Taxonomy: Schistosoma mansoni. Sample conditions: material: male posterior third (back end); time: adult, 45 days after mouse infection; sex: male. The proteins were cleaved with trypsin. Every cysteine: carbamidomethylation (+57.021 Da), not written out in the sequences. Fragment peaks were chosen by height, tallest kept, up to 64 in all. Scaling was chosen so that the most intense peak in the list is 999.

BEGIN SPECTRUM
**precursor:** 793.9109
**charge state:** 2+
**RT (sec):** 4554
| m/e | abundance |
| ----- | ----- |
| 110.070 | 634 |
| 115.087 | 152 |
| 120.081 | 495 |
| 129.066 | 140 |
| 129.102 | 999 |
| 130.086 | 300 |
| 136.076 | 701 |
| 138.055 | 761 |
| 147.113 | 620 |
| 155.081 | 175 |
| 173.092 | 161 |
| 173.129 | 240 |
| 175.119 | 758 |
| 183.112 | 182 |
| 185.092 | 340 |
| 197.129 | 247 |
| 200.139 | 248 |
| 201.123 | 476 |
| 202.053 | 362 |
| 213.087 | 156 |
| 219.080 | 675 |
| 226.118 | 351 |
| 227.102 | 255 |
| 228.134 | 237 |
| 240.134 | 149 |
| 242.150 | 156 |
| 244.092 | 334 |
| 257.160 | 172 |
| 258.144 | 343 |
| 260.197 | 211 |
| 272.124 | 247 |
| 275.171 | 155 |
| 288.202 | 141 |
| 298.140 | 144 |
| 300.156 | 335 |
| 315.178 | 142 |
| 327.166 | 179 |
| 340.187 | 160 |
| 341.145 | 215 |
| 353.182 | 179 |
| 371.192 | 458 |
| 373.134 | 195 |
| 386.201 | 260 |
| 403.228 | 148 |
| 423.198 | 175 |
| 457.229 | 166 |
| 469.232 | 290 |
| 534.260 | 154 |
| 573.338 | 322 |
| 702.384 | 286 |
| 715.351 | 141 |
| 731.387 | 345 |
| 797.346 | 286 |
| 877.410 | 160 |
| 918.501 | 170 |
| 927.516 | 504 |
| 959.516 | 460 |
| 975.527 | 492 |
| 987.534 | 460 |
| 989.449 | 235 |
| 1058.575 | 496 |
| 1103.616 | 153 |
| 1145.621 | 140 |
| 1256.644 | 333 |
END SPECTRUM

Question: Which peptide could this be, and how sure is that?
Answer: DPQTSVSAVEGLQQK (90%)

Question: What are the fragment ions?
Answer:
y1-H2O 129.102
y1 147.113
y10 1058.575
y9 959.516
y2-NH3 258.144
a2 185.092
internal AVE 300.156
y5 573.338
y1-NH3 130.086
y6 702.384
y3-NH3 386.201
b3 341.145
internal PQT 327.166
y2-H2O 257.160
b2 213.087
y2 275.171
y3 403.228
y11 1145.621

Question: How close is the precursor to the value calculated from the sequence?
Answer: Theory gives m/z 793.9047; the error is then +7.9 ppm.

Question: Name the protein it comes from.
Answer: Putative alpha-actinin (G4VBW4), residues 300 to 314.

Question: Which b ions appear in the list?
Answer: b2 and b3.

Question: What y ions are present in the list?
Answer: y1, y2, y3, y5, y6, y9, y10 and y11.